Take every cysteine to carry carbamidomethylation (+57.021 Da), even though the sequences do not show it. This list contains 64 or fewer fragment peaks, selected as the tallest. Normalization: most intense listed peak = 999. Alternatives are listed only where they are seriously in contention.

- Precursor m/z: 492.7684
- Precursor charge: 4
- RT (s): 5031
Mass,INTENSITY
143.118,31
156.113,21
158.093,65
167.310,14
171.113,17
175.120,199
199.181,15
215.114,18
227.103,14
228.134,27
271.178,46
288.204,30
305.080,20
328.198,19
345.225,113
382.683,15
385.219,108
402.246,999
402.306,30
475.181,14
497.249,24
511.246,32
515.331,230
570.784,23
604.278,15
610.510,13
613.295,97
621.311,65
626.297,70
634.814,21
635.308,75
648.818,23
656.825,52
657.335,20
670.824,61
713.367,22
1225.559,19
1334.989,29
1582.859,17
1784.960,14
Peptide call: KGGARFFQVGFEELGLGR (0.60)
Assignments: 402.246: y4, 515.331: y5, 175.120: y1, 345.225: y3, 385.219: y4-NH3, 158.093: y1-NH3, 143.118: int. LG-CO, 228.134: int. QV, 328.198: y3-NH3, 215.114: y2-NH3, 171.113: int. LG

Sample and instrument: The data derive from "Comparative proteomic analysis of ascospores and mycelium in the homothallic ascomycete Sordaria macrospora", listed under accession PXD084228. The origin of the sample is Sordaria macrospora. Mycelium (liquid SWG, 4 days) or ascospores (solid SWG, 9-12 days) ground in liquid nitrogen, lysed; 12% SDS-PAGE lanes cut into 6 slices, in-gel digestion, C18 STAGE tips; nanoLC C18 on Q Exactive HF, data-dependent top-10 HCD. Sample details: genotype: wild type; medium: SWG medium. Proteins were cut into peptides with trypsin. The peptide ions were fragmented by HCD; the mass spectrometer was Q Exactive HF.